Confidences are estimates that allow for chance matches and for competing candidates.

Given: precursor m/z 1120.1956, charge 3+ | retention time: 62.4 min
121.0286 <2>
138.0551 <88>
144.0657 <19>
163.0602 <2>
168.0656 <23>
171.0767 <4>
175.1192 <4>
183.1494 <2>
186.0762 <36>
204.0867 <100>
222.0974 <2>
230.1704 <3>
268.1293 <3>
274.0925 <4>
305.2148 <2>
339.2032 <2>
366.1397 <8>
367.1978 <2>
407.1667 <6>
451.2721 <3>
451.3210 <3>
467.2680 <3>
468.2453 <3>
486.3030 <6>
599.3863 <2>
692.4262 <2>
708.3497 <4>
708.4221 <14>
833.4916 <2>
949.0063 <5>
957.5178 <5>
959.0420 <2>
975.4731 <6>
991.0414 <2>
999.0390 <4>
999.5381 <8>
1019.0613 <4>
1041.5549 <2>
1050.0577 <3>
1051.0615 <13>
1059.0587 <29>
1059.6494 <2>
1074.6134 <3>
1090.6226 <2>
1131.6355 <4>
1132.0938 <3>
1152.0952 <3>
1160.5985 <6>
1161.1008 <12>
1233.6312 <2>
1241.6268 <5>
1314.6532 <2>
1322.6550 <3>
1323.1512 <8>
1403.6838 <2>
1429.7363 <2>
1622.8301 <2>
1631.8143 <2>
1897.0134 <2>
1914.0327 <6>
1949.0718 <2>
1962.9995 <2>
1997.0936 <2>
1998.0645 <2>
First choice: [TMTpro]-M[Oxidation]IENGSLSFLPTLR plus an N-glycan near 1461 Da; its composition is open [90%]
Neutral mass: 3357.565 Da
Identified fragments: ox HexNAc 204.0867; ox HexNAc fragment 138.0551; ox HexNAc-H2O 186.0762; ox HexNAc-2H2O 168.0656; ox HexNAc fragment 144.0657; Y1 2+ 1051.0615; ox HexHexNAc 366.1397; y4 486.3030; y1 175.1192; Y3 2+ 1233.6312; y5 599.3863; Y4 2+ 1314.6532; cleaved tag 305.2148; y7 833.4916; y10 1090.6226

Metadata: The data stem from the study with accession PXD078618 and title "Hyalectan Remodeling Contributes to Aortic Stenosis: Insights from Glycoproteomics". The biological source of the sample is Homo sapiens. Conditions of this sample: material: aortic valve leaflet; extract: guanidine HCl extract, glycopeptide enriched (HILIC-Z); multiplexed groups: control valve, noncalcified and calcified regions of diseased valve, pooled reference. enzyme=trypsin. For these measurements the instrument was Orbitrap Ascend and fragmentation was done by HCD.